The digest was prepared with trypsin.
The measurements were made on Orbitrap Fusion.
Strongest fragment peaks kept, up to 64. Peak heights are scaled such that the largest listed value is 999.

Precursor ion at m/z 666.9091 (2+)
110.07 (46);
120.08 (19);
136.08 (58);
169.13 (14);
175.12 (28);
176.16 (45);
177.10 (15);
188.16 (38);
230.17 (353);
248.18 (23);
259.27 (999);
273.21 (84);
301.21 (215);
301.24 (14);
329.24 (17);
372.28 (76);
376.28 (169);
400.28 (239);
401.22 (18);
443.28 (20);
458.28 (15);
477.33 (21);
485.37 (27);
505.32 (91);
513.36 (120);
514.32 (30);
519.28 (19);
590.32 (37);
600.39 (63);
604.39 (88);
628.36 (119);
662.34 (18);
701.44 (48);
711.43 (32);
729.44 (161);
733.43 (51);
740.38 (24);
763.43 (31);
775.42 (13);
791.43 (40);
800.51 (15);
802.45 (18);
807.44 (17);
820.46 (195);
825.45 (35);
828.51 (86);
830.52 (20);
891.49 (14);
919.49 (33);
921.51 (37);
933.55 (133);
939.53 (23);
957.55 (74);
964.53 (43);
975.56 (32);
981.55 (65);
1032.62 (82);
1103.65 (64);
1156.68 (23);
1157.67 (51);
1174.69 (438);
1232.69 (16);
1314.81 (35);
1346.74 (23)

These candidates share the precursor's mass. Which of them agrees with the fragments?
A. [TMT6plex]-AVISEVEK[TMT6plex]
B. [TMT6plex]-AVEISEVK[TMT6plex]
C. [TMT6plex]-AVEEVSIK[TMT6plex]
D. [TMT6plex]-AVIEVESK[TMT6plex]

It's A: [TMT6plex]-AVISEVEK[TMT6plex]. Matched b and y ion counts: 14 for A, 8 for B, 6 for C and 8 for D.

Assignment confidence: high, 99%
Assignments: {"intact tag": 230.17, "a1": 273.21, "b1": 301.21, "a2": 372.28, "y1": 376.28, "b2": 400.28, "a3": 485.37, "y2": 505.32, "b3": 513.36, "b4": 600.39, "y3": 604.39, "a5": 701.44, "b5-18": 711.43, "b5": 729.44, "y4": 733.43, "a6": 800.51, "y5-18": 802.45, "y5": 820.46, "b6": 828.51, "y6": 933.55, "b7": 957.55, "y7": 1032.62}
Another precursor seems to contribute: [TMT6plex]-VGGANYQVPVEVRPER (3+), giving y1 175.12, y3 401.22, b3 443.28, b4 514.32, b5 628.36, b6 791.43, b7 919.49, y8 981.55